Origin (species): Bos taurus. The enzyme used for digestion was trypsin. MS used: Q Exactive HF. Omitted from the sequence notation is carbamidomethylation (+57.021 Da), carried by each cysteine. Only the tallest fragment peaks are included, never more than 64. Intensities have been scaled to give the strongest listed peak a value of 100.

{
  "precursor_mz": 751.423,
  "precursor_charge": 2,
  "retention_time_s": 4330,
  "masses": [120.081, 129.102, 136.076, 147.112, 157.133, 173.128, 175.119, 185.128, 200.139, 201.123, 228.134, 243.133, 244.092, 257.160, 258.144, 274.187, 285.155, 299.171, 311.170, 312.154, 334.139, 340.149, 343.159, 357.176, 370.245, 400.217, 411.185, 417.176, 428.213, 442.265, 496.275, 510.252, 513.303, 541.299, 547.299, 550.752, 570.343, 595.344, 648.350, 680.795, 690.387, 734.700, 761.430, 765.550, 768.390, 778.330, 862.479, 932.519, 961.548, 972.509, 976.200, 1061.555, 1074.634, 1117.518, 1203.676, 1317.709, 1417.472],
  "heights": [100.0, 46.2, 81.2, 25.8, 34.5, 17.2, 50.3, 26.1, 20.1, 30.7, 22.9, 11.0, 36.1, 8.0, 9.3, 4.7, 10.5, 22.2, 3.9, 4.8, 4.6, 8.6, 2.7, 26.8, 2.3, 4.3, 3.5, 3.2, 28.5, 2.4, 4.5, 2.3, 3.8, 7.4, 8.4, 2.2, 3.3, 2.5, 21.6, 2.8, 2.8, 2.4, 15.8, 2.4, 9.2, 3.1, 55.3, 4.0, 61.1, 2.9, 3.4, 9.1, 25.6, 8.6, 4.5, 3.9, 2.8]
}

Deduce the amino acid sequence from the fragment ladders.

Converting the precursor at m/z 751.423 (2+) to neutral mass gives 1500.831 Da.

Series: y; read from: C-terminus; start: water plus a proton (19.018):
y1 175.119: +156.101 = R
y2 274.187: +99.068 = V
y4 547.299: +273.112 = tentatively C(+57.02) + L/I, or S + W, order unknown
y5 648.350: +101.051 = T
y6 761.430: +113.080 = L/I
y7 862.479: +101.049 = T
y8 961.548: +99.069 = V
y9 1074.634: +113.086 = L/I
y10 1203.676: +129.042 = E
y11 1317.709: +114.033 = N
Mass difference, last y ion to MH+: 184.13 = tentatively A + L/I, order unknown

b series read N-terminus first; origin at a proton (1.007):
b2 185.128: +184.121 = tentatively A + L/I, order unknown
b3 299.171: +114.043 = N
b4 428.213: +129.042 = E
b5 541.299: +113.086 = L/I

These singly charged ions give only part of the sequence: <gap 184.121>NELVTLT<gap 273.112>VR. I and L are not distinguished.

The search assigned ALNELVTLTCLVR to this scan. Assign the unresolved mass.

184.121 Da is AL, whose residues add up to 184.121.
273.112 Da is C[+57.0215]L, whose residues add up to 273.115.
The whole peptide comes to 1500.833 Da, against 1500.831 measured.

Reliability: 0.99
Peak identities: 157.133 a2 | 173.128 VT-CO internal | 175.119 y1 | 185.128 b2 | 200.139 LN-CO internal | 201.123 VT internal | 228.134 LN internal | 243.133 EL internal | 244.092 NE internal | 257.160 y2-NH3 | 274.187 y2 | 299.171 b3 | 357.176 LNE internal | 370.245 y3-NH3 | 400.217 a4 | 411.185 b4-NH3 | 428.213 b4 | 513.303 a5 | 541.299 b5 | 547.299 y4 | 648.350 y5 | 761.430 y6 | 862.479 y7 | 961.548 y8 | 1074.634 y9 | 1203.676 y10 | 1317.709 y11